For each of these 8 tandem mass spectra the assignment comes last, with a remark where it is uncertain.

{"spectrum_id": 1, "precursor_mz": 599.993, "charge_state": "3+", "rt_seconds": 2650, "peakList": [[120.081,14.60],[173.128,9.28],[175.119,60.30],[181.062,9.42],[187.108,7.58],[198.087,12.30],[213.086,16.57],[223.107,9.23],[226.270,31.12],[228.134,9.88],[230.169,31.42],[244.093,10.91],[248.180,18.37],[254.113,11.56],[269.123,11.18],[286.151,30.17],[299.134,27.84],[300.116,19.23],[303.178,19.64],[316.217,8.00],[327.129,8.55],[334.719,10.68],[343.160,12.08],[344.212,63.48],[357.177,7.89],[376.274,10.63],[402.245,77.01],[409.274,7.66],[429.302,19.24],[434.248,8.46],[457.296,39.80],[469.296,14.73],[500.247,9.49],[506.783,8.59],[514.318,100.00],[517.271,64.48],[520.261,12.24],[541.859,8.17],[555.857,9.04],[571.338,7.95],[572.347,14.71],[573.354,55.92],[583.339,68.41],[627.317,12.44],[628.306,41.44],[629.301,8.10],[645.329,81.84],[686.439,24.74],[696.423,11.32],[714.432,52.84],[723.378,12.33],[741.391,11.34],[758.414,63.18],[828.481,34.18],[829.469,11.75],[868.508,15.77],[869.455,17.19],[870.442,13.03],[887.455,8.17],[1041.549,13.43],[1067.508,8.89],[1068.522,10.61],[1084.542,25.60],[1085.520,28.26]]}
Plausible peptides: {"[TMT6plex]-NLGSINT[Dehydrated]ELQDVQR": 0.80, "[TMT6plex]-NLGSINTE[Dehydrated]LQDVQR": 0.05}
Localization is not certain.
Protein's organism: Homo sapiens; Precursor neutral mass: 1796.957 Da
Peak labels (first sequence): {"175.119": "y1", "198.087": "int(NT[Dehydrated])", "213.086": "int(T[Dehydrated]E)", "228.134": "int(IN)", "230.169": "tag ion", "244.093": "int(QD)", "286.151": "y2-17", "303.178": "y2", "316.217": "a1", "327.129": "int(NT[Dehydrated]E)", "343.160": "int(QDV)", "344.212": "b1", "357.177": "int(LQD)", "402.245": "y3", "429.302": "a2", "457.296": "b2", "500.247": "y4-17", "514.318": "b3", "517.271": "y4", "583.339": "b4-18", "627.317": "y5-18", "628.306": "y5-17", "645.329": "y5", "686.439": "a5", "696.423": "b5-18", "714.432": "b5", "741.391": "y6-17", "758.414": "y6", "828.481": "b6", "887.455": "y7", "1067.508": "y9-17", "1084.542": "y9"}

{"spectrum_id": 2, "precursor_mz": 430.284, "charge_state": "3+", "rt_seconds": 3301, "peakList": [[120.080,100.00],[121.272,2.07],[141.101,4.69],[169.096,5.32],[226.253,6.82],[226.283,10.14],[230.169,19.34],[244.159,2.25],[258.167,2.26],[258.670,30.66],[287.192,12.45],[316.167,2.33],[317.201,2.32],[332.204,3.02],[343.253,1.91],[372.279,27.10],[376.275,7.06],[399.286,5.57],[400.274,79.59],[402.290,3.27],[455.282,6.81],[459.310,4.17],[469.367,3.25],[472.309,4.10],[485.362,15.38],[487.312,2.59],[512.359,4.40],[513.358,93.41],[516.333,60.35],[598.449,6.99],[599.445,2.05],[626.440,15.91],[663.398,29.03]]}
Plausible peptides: {"[TMT6plex]-GILLFGT[Dehydrated]K[TMT6plex]": 0.90}
PTMs: a TMT 6/10/11-plex tag on the N-terminus, dehydration on T7 and a TMT 6/10/11-plex tag on K8; Protein's organism: Homo sapiens; Precursor neutral mass: 1287.830 Da
Peak labels: {"120.080": "immonium F", "230.169": "tag ion", "258.670": "y3(2+)", "287.192": "b1", "332.204": "y4(2+)", "372.279": "a2", "376.275": "y1", "400.274": "b2", "459.310": "y2", "485.362": "a3", "513.358": "b3", "516.333": "y3", "598.449": "a4", "626.440": "b4", "663.398": "y4"}

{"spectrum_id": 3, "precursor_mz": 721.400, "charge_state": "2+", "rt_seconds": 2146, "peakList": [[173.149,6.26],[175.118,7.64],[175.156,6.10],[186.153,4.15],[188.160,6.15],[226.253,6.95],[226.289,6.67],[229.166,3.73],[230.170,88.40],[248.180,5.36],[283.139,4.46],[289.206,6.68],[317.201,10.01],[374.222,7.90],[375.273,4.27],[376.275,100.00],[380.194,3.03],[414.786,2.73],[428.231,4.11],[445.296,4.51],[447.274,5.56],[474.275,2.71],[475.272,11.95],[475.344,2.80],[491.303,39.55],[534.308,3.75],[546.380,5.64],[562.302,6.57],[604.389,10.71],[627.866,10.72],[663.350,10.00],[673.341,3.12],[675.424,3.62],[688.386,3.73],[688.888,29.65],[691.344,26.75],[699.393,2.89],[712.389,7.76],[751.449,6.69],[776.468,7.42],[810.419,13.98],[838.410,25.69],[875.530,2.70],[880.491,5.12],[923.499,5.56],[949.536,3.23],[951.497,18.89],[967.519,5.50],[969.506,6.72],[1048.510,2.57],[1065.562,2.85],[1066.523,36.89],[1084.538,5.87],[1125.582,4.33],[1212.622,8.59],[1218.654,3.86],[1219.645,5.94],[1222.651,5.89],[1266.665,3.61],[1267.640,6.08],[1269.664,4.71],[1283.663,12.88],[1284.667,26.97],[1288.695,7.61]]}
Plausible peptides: {"[TMT6plex]-SGTSEFLN[Deamidated]K[TMT6plex]": 0.99}
PTMs: a TMT 6/10/11-plex tag on the N-terminus, deamidation on N8 and a TMT 6/10/11-plex tag on K9; Protein's organism: Homo sapiens; Precursor neutral mass: 1440.785 Da
Peak labels: {"230.170": "tag ion", "289.206": "a1", "317.201": "b1", "374.222": "b2", "376.275": "y1", "447.274": "a3", "474.275": "y2-17", "475.272": "b3", "491.303": "y2", "534.308": "a4", "562.302": "b4", "604.389": "y3", "663.350": "a5", "673.341": "b5-18", "691.344": "b5", "712.389": "p-18(2+)", "751.449": "y4", "810.419": "a6", "838.410": "b6", "880.491": "y5", "923.499": "a7", "951.497": "b7", "967.519": "y6", "1048.510": "b8-18", "1066.523": "b8", "1125.582": "y8"}

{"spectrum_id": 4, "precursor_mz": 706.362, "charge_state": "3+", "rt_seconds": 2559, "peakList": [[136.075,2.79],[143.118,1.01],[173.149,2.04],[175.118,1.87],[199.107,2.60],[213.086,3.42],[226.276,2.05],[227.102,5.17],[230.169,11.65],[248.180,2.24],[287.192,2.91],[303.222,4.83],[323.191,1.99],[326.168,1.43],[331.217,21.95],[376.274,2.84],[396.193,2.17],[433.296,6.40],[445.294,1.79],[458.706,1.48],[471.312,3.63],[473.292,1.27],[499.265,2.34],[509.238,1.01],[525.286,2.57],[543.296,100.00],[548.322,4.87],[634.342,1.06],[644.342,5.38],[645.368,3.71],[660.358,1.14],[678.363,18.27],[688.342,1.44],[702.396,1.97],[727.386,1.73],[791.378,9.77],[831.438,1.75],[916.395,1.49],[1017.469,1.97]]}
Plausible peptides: {"[TMT6plex]-LDADM[Oxidation]PEVAVEGPN[Deamidated]GK[TMT6plex]": 0.99}
PTMs: a TMT 6/10/11-plex tag on the N-terminus, oxidation on M5, deamidation on N14 and a TMT 6/10/11-plex tag on K16; Protein's organism: Homo sapiens; Precursor neutral mass: 2116.064 Da
Peak labels: {"230.169": "tag ion", "323.191": "y4(2+)", "376.274": "y1", "433.296": "y2", "548.322": "y3", "644.342": "b4", "645.368": "y4", "702.396": "y5", "791.378": "b5", "831.438": "y6", "1017.469": "b7"}

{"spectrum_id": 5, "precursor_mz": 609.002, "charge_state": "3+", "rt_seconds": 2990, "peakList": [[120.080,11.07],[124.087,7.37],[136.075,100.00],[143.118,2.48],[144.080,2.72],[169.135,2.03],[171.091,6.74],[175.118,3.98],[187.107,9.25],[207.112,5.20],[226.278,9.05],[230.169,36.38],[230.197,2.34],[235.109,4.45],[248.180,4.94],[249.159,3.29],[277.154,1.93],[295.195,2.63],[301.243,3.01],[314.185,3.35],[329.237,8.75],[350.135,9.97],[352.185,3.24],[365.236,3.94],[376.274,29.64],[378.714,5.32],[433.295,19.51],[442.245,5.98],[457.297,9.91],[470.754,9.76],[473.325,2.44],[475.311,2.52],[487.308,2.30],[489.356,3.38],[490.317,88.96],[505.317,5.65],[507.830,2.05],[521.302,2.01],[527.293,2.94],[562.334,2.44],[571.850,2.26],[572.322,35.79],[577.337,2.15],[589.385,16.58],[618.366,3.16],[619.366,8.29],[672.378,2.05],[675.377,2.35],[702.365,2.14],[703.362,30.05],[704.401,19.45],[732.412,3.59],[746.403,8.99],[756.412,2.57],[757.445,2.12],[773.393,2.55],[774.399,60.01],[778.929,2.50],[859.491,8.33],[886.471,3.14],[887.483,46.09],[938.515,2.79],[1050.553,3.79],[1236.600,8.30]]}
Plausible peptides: {"[TMT6plex]-VQN[Deamidated]MALYADVGGK[TMT6plex]": 0.99}
PTMs: a TMT 6/10/11-plex tag on the N-terminus, deamidation on N3 and a TMT 6/10/11-plex tag on K13; Protein's organism: Homo sapiens; Precursor neutral mass: 1823.984 Da
Peak labels: {"136.075": "immonium Y", "207.112": "int(YA-28)", "230.169": "tag ion", "235.109": "int(YA)", "249.159": "int(LY-28)", "277.154": "int(LY)", "295.195": "y4(2+)", "301.243": "a1", "329.237": "b1", "350.135": "int(YAD)", "376.274": "y1", "433.295": "y2", "457.297": "b2", "490.317": "y3", "572.322": "b3", "589.385": "y4", "703.362": "b4", "746.403": "a5", "757.445": "y6-18", "774.399": "b5", "859.491": "a6", "887.483": "b6", "938.515": "y7", "1050.553": "b7", "1236.600": "b9"}

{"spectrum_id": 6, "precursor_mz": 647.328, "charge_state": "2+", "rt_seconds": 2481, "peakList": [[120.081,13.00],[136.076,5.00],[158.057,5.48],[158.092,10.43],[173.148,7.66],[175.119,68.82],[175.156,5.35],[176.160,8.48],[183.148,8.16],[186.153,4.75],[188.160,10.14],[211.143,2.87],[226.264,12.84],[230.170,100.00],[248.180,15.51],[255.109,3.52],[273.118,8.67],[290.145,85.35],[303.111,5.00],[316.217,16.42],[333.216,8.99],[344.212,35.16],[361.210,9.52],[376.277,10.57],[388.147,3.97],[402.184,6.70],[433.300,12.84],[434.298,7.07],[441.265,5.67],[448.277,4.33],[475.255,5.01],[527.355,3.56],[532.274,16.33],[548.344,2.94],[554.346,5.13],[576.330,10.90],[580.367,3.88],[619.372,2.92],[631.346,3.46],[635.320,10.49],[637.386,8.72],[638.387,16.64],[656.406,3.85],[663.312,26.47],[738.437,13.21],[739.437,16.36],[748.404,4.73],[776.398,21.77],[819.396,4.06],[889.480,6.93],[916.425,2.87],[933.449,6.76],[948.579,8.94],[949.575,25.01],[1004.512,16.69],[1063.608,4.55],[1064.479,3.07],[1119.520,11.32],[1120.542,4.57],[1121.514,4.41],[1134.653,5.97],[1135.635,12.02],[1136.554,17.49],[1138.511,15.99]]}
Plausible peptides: {"[TMT6plex]-MNGMLLN[Deamidated]DR": 0.99}
PTMs: a TMT 6/10/11-plex tag on the N-terminus and deamidation on N7; Precursor neutral mass: 1292.641 Da
Peak labels: {"158.092": "y1-17", "175.119": "y1", "230.170": "tag ion", "273.118": "y2-17", "290.145": "y2", "303.111": "int(NGM)", "333.216": "a1", "361.210": "b1", "388.147": "y3-17", "475.255": "b2", "532.274": "b3", "631.346": "y5", "635.320": "a4", "663.312": "b4", "748.404": "a5", "776.398": "b5", "819.396": "y7", "889.480": "b6", "916.425": "y8-17", "933.449": "y8", "1004.512": "b7", "1119.520": "b8"}

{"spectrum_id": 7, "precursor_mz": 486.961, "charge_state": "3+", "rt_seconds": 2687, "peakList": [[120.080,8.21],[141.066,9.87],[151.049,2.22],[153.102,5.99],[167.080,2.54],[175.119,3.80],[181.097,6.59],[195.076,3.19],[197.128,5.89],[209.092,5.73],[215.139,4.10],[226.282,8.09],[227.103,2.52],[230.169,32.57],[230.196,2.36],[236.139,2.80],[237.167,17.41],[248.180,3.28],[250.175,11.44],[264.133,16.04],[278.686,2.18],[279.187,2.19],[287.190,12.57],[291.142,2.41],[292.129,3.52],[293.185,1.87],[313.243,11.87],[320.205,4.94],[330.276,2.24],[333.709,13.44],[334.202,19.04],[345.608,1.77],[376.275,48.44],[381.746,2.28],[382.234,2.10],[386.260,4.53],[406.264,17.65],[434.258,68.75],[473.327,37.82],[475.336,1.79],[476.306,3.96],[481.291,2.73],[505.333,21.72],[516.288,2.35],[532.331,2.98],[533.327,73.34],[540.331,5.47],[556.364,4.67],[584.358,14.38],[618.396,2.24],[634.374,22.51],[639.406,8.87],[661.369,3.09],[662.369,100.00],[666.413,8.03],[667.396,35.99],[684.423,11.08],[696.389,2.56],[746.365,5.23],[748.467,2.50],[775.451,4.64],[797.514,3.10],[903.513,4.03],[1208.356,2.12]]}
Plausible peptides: {"[TMT6plex]-GFVEIQT[Dehydrated]PK[TMT6plex]": 0.90}
PTMs: a TMT 6/10/11-plex tag on the N-terminus, dehydration on T7 and a TMT 6/10/11-plex tag on K9; Protein's organism: Homo sapiens; Precursor neutral mass: 1457.861 Da
Peak labels: {"120.080": "immonium F", "153.102": "int(T[Dehydrated]P-28)", "181.097": "int(T[Dehydrated]P)", "230.169": "tag ion", "237.167": "y2(2+)", "278.686": "y3(2+)", "287.190": "b1", "333.709": "y4-18(2+)", "334.202": "y4-17(2+)", "376.275": "y1", "406.264": "a2", "434.258": "b2", "473.327": "y2", "505.333": "a3", "533.327": "b3", "556.364": "y3", "634.374": "a4", "662.369": "b4", "666.413": "y4-18", "667.396": "y4-17", "684.423": "y4", "775.451": "b5", "903.513": "b6"}

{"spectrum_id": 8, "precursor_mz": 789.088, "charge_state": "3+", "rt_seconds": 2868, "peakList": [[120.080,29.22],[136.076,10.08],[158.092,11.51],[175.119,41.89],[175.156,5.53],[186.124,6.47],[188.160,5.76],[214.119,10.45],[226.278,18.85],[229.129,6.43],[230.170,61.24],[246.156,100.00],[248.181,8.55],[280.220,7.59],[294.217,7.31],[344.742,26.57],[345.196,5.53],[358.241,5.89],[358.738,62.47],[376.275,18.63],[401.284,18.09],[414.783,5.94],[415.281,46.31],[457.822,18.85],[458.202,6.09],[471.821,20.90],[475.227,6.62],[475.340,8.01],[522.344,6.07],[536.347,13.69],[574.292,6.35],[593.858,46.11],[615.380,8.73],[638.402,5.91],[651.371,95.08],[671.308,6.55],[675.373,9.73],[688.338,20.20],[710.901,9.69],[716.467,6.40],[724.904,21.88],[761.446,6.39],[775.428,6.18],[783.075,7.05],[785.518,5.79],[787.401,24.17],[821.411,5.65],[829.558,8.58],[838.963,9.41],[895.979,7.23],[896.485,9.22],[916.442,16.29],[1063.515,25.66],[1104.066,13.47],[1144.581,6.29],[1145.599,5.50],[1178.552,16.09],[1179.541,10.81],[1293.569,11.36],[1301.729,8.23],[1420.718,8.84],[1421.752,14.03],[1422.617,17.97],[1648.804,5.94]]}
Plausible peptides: {"[TMT6plex]-K[TMT6plex]ELIEDDFEVNVNDAR via the M+1 peak": 0.99}
PTMs: a TMT 6/10/11-plex tag on the N-terminus and a TMT 6/10/11-plex tag on K1; Protein's organism: Homo sapiens; Precursor neutral mass: 2364.242 Da (M+1 peak)
Peak labels: {"120.080": "immonium F", "158.092": "y1-17", "175.119": "y1", "186.124": "int(VN-28)", "214.119": "int(VN)", "229.129": "y2-17", "230.170": "tag ion", "246.156": "y2", "294.217": "b1(2+)", "358.738": "b2(2+)", "415.281": "b3(2+)", "458.202": "y4-17", "471.821": "b4(2+)", "475.227": "y4", "536.347": "b5(2+)", "574.292": "y5", "593.858": "b6(2+)", "651.371": "b7(2+)", "671.308": "y6-17", "688.338": "y6", "716.467": "b2", "724.904": "b8(2+)", "783.075": "p-17(3+)", "787.401": "y7", "829.558": "b3", "838.963": "b10(2+)", "895.979": "b11(2+)", "896.485": "b11(2+) 13C", "916.442": "y8", "1063.515": "y9", "1178.552": "y10", "1293.569": "y11", "1301.729": "b7", "1422.617": "y12", "1648.804": "y14"}

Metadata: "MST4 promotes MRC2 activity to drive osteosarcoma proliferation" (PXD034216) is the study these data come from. The sample is from Homo sapiens. Recorded for this sample: strain: SaOS-2; material: osteosarcoma cells; tmt mix: MST4 overexpression and empty vector control, three replicates each. The proteins underwent trypsin digestion. Spectra were acquired by HCD fragmentation; the instrument was Orbitrap Fusion.